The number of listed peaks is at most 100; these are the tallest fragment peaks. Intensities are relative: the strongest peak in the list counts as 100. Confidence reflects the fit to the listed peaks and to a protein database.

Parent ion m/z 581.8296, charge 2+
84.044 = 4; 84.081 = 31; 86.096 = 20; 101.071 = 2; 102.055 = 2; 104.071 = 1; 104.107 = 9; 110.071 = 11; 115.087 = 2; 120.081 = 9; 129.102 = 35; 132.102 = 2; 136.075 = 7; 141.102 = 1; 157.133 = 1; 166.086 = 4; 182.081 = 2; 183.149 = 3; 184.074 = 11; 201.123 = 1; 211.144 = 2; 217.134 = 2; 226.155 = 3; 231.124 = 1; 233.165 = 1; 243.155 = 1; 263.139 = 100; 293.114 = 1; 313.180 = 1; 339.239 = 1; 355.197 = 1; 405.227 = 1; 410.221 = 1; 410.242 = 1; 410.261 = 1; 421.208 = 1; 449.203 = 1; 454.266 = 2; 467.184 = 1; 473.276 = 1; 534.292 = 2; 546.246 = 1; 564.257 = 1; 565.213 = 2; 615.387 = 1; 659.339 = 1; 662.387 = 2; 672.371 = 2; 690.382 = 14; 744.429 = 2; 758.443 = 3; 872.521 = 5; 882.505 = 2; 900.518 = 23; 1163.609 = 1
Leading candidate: KLYEGVPLPF
Certainty: very likely, 90%
Molecular formula: C58H87N11O14
Monoisotopic mass: 1161.6434 Da
Share of listed intensity explained: 68%
Bond coverage: 4 of 9
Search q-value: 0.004
Source protein: DNA polymerase alpha subunit B (POLA2, Q14181)
Protein positions: 318-327
Taxon: Homo sapiens
Neutral mass: 1161.645 Da
Order not fixed by the main ion series: K1-E4, G5-V6, P7-L8
Fragment annotation: 84.044 (imm(E-18)); 84.081 (imm(K-17)); 86.096 (imm(L/I)); 102.055 (imm(E)); 120.081 (imm(F)); 136.075 (imm(Y)); 166.086 (y1); 183.149 (internal PL-28); 211.144 (internal PL); 263.139 (y2); 293.114 (internal YE); 449.203 (internal YEGV); 473.276 (y4); 534.292 (b4); 662.387 (a6); 672.371 (b6-18); 690.382 (b6); 872.521 (a8); 882.505 (b8-18); 900.518 (b8)

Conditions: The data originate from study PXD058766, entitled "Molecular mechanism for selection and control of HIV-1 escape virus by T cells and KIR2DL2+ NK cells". The study's record names Homo sapiens and Human immunodeficiency virus 1. Recorded for this sample: strain: CD4.221-C*12:02; material: B lymphoblastoid cells; treatment: HIV-1 NL4-3 PolV472A infection; genotype: virus Pol V472A mutant; time: 3 days post infection; extract: HLA class I peptides (W6/32 immunoprecipitation); fraction: even fraction pool. The analysis was done without digesting the sample with a protease. Instrument used: Q Exactive HF.